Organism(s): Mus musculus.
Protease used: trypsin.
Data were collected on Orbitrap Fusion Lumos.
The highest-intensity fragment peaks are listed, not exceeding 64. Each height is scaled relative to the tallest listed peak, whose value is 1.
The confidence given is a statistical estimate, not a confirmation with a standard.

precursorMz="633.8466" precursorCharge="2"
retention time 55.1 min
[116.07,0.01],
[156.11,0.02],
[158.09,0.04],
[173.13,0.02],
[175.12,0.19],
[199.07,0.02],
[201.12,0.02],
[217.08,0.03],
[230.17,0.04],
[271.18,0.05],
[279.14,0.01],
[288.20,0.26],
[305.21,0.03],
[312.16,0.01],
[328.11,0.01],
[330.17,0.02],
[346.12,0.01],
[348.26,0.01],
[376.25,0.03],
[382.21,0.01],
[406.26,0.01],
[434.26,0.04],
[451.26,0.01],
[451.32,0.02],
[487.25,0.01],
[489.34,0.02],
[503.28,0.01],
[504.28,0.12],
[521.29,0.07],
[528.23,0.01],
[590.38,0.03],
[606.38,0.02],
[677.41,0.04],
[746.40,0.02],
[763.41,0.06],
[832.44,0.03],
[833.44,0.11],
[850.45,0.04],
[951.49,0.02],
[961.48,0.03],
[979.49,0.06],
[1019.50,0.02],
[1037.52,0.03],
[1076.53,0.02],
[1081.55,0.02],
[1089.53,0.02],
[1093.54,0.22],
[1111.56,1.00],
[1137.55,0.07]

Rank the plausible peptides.
(+304.21)-ESIESEIR, 0.99

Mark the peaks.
[(175.12, "y1"), (288.20, "y2"), (504.28, "y4"), (746.40, "y6"), (833.44, "y7"), (434.26, "b1"), (521.29, "b2"), (763.41, "b4"), (850.45, "b5"), (979.49, "b6"), (158.09, "y1-NH3"), (271.18, "y2-NH3"), (487.25, "y4-NH3"), (503.28, "b2-H2O"), (832.44, "b5-H2O"), (961.48, "b6-H2O"), (406.26, "a1"), (606.38, "a3"), (951.49, "a6"), (312.16, "int(SIE-H2O)"), (328.11, "int(ESE-H2O)"), (330.17, "int(SIE)"), (346.12, "int(ESE)"), (305.21, "cleaved tag")]